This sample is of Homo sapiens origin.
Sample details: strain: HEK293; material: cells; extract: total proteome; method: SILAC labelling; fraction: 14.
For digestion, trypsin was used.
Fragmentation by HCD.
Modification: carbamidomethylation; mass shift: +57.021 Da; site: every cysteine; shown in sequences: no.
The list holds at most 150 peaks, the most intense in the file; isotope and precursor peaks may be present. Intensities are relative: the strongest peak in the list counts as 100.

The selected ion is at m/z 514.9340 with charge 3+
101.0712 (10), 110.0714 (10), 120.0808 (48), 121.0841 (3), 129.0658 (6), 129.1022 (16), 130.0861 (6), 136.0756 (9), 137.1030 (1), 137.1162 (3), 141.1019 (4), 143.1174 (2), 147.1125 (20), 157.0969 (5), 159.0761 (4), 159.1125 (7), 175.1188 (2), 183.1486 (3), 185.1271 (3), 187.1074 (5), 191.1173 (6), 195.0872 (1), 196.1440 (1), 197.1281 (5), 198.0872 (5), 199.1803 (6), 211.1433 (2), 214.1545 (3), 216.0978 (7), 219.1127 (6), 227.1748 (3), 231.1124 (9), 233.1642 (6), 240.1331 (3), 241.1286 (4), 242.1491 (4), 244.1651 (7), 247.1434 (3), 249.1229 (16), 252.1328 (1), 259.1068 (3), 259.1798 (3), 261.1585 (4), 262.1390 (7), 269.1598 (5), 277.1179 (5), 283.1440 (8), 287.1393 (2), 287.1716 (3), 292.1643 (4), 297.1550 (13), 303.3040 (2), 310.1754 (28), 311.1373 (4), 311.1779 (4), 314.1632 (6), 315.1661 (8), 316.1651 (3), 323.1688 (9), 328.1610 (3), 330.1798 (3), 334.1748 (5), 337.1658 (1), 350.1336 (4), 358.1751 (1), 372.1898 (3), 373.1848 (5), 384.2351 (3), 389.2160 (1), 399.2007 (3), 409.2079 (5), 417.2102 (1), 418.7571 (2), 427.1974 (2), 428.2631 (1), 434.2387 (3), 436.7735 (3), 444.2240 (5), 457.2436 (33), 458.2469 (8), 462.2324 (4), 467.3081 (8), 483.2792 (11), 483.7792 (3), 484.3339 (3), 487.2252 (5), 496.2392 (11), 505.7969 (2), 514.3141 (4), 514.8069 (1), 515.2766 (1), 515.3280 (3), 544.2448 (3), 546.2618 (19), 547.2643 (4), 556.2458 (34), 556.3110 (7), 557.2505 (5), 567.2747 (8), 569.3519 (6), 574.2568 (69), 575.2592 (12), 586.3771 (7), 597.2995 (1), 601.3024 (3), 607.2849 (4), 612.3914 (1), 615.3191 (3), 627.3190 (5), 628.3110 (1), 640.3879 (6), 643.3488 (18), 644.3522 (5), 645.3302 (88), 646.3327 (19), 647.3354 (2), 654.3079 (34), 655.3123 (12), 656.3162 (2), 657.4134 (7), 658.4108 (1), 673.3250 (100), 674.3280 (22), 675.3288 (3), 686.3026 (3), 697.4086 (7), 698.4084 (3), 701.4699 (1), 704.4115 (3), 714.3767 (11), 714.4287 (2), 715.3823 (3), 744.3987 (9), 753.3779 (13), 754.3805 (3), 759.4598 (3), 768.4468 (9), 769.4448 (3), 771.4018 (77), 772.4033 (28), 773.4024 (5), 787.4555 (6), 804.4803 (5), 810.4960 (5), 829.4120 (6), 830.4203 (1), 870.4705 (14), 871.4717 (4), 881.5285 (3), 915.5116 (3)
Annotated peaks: y1 = 147.1125, y2 = 310.1754, y3 = 457.2436, y4 = 556.3110, y5 = 643.3488, y6 = 714.3767, y7 = 771.4018, y8 = 870.4705, b3 = 373.1848, b5 = 487.2252, b6 = 574.2568, b7 = 673.3250, b7++ = 337.1658, b9 = 829.4120, y1-H2O = 129.1022, y1-NH3 = 130.0861, y2-H2O = 292.1643, b2-NH3 = 241.1286, b6-H2O = 556.2458, b7-H2O++ = 328.1610, a6 = 546.2618, a7 = 645.3302, int GA-CO = 101.0712, int GA = 129.0658, int VG = 157.0969, int AS = 159.0761, int SV-CO = 159.1125, int SV = 187.1074, int GAS-H2O = 198.0872, int GAS = 216.0978, int VF = 247.1434, int FY-CO = 283.1440, int FY = 311.1373, int VGAS = 315.1661, int SVF-H2O = 316.1651, int SVF = 334.1748, imm. F = 120.0808, imm. Y = 136.0756, imm. F isotope = 121.0841, y2 isotope = 311.1779, y3 isotope = 458.2469, a6 isotope = 547.2643, b6-H2O isotope = 557.2505, b6 isotope = 575.2592, y5 isotope = 644.3522, a7 isotope = 646.3327, a7 2nd isotope = 647.3354, b7 isotope = 674.3280, b7 2nd isotope = 675.3288, y6 isotope = 715.3823, y7 isotope = 772.4033, y7 2nd isotope = 773.4024, b9 isotope = 830.4203, y8 isotope = 871.4717
Top candidate: TRDGGSVVGASVFYK - very strong
Mods: none
Formula: C68H107N19O22
Mass error: -2.4 ppm
Intensity explained: 65%
Backbone bonds with an ion: 11 of 14
Protein: C-Jun-amino-terminal kinase-interacting protein 4 (SPAG9, O60271)
Protein positions: 700-714
Taxon: Homo sapiens